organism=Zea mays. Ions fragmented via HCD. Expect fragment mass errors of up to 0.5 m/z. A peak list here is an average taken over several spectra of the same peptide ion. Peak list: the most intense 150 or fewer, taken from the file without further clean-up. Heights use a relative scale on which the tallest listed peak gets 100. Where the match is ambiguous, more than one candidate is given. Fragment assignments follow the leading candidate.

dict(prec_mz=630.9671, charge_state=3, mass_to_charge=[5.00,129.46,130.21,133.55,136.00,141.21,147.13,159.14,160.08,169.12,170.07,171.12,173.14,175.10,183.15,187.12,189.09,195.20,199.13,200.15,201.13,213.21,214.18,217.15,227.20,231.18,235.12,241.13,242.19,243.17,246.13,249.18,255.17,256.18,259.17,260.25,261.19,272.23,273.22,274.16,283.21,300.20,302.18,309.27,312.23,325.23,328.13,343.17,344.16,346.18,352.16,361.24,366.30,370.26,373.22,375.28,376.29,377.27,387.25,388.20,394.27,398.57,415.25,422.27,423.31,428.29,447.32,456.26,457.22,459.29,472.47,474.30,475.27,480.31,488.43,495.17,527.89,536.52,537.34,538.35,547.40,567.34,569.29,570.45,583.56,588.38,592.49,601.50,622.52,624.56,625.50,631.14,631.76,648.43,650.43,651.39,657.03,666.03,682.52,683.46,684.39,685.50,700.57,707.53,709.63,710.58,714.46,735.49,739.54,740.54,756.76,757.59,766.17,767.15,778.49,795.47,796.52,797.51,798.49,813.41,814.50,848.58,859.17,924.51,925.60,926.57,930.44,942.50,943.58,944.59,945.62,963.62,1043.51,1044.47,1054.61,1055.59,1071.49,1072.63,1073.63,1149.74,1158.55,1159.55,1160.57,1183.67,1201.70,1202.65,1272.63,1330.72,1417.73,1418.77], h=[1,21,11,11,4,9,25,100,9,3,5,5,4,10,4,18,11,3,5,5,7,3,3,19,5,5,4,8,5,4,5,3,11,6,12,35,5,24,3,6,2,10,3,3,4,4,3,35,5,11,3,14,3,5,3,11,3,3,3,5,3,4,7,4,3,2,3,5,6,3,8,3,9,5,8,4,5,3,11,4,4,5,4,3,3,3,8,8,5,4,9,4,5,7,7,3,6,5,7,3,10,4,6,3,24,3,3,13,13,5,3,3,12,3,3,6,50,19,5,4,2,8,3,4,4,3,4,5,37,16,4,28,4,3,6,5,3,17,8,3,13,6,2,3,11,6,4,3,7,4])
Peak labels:
260.25  y2
375.28  y3
488.43  y4
625.50  y5
682.52  y6
739.54  y7
796.52  y8
943.58  y9
1072.63  y10
1201.70  y11
601.50  y11^2
1330.72  y12
1417.73  y13
709.63  y13^2
766.17  y14^2
175.10  b2
361.24  b3
474.30  b4
130.21  y1-NH3
592.49  y11-H2O^2
343.17  b3-H2O
456.26  b4-H2O
147.13  y1 or a2
159.14  imm(W)
376.29  y3 M+1
683.46  y6 M+1
740.54  y7 M+1
797.51  y8 M+1
944.59  y9 M+1
1073.63  y10 M+1
1202.65  y11 M+1
1418.77  y13 M+1
Peptide: SSWLSEEEFGGGHIDLK
Estimated confidence: 99%
Share of listed intensity explained: 44%
Bonds covered: 14 of 16
Order not fixed by the main ion series: L16-K17